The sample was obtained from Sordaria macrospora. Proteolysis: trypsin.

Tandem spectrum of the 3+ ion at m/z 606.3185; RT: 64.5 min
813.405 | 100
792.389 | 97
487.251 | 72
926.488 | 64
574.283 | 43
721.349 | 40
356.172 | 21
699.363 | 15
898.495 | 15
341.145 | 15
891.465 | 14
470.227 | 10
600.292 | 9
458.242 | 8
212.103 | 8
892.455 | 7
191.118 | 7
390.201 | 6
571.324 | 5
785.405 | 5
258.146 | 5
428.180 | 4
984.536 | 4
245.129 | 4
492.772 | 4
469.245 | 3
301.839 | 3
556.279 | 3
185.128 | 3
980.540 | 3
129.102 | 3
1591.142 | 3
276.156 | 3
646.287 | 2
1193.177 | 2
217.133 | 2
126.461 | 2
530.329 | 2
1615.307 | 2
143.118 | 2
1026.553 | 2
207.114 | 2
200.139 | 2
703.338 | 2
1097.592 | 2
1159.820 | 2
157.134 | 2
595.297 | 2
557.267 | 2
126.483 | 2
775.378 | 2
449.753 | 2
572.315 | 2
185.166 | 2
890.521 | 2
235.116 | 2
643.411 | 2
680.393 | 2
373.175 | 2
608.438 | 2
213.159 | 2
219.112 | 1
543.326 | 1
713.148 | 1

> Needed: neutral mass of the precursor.
Result 1815.934 Da; calc: (m/z − 1.00728) × 3.

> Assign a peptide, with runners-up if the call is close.
- FAHPFVNLVAFSPNEK: high

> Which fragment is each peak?
813.405 -> b(7), 792.389 -> y(7), 487.251 -> y(4), 926.488 -> b(8), 574.283 -> y(5), 721.349 -> y(6), 356.172 -> b(3), 699.363 -> b(6), 898.495 -> a(8), 341.145 -> int PNE, 891.465 -> y(8), 470.227 -> y(4)-NH3, 600.292 -> b(5), 458.242 -> int PFVN, 212.103 -> int PN, 191.118 -> a(2), 390.201 -> y(3), 571.324 -> int PFVNL, 785.405 -> a(7), 258.146 -> y(2)-H2O, 428.180 -> int SPNE, 245.129 -> int PF, 469.245 -> y(4)-H2O, 556.279 -> y(5)-H2O, 129.102 -> y(1)-H2O, 276.156 -> y(2), 217.133 -> int PF-CO, 703.338 -> y(6)-H2O, 185.166 -> int LV-CO, 373.175 -> y(3)-NH3, 213.159 -> int LV, 219.112 -> b(2)

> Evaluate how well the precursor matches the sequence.
Expected m/z 606.3175; deviation +1.6 ppm.

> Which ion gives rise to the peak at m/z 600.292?
m/z 600.292 is b(5): the first 5 residues (FAHPF), charge 1+.

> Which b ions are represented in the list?
b2, b3, b5, b6, b7 and b8.

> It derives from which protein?
Eukaryotic translation initiation factor 3 subunit B (PRT1, A0A8S9A3D2), residues 235 to 250.